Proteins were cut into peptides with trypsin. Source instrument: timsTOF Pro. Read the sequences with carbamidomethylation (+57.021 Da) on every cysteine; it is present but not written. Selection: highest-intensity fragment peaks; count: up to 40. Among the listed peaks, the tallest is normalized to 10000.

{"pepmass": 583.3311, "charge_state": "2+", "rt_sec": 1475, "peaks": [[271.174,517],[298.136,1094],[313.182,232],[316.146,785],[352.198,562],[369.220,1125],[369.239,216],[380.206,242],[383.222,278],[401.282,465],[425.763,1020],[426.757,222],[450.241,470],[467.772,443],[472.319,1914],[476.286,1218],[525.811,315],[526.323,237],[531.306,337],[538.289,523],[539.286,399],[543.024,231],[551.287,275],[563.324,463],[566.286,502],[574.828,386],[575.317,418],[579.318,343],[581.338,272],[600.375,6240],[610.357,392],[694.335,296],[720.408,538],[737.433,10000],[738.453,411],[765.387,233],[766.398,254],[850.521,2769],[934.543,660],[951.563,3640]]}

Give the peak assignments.
401.282: y3+ +LLR; 472.319: y4+ +A; 600.375: y5+ +Q; 737.433: y6+ +H; 369.220: y6++; 850.521: y7+ +L; 425.763: y7++; 951.563: y8+ +T; 476.286: y8++; 316.146: b3+ +DVT; 566.286: b5+ +LH; 765.387: b7+ +QA; 271.174: y2-NH3+; 720.408: y6-NH3+; 934.543: y8-NH3+; 467.772: y8-NH3++; 298.136: b3-H2O+; 538.289: a5+; 313.182: int QAL; 450.241: int LHQA

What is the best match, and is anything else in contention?
DVTLHQALLR (99%)